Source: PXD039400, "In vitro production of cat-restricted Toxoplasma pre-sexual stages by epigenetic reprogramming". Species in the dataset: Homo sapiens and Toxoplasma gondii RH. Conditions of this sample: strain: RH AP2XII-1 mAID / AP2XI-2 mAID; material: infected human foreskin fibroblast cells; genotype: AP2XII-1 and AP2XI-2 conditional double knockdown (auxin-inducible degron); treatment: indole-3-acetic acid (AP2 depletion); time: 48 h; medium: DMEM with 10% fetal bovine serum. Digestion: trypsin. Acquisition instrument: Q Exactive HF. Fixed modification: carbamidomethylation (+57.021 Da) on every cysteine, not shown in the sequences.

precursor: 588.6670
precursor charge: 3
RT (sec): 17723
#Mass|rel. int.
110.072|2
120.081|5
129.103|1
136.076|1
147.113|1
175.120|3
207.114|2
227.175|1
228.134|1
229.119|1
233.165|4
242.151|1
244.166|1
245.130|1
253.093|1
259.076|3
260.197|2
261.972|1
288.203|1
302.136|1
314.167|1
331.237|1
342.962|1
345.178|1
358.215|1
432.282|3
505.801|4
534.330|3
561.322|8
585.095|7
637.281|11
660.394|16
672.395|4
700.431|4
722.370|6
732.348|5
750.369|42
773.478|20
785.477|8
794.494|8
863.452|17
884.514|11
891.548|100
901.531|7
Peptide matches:
1. KSEYELLQLVETAIK 99%
Chemical formula: C80H134N18O26; Theoretical neutral mass: 1762.9717 Da; Error: +4.2 ppm; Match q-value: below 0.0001; Observed mass: 1762.979 Da; Residues the ladder does not order: K1-E3, Y4-E5
Labelled peaks: 129.103 y(1)-H2O; 136.076 imm Y; 147.113 y(1); 227.175 internal-LL; 229.119 internal-VE; 242.151 internal-LQ; 260.197 y(2); 302.136 internal-ETA; 331.237 y(3); 345.178 b(3); 432.282 y(4); 561.322 y(5); 637.281 b(5); 660.394 y(6); 722.370 a(6); 750.369 b(6); 773.478 y(7); 863.452 b(7); 884.514 y(8)-NH3; 901.531 y(8)